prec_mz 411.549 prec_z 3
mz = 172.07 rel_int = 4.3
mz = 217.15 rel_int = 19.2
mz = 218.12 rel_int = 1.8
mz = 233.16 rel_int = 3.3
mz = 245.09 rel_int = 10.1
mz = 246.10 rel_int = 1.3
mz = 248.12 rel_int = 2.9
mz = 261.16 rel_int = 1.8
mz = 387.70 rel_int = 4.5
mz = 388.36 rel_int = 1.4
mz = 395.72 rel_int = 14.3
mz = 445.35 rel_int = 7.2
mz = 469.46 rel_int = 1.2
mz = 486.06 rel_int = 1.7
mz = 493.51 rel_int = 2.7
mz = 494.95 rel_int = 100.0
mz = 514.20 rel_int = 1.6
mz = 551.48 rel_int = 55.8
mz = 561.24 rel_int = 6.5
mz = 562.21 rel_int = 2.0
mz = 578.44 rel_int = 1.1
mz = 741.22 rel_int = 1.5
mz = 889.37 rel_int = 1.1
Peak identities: 248.12 = y2 | 387.70 = y6^2 | 889.37 = y7 | 445.35 = y7^2 | 494.95 = y8^2 | 551.48 = y9^2 | 245.09 = b2 | 493.51 = b8^2 | 217.15 = a2
Call: MLVDFLHETK
Estimated probability: 0.99
Precursor neutral mass: 1231.625 Da

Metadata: The sample: run type: standard; material: synthetic tryptic peptide pool. Instrument and fragmentation method: Orbitrap Fusion ETD, CID. Fragment m/z values are accurate only to about 0.5. Origin: chemical peptide synthesis.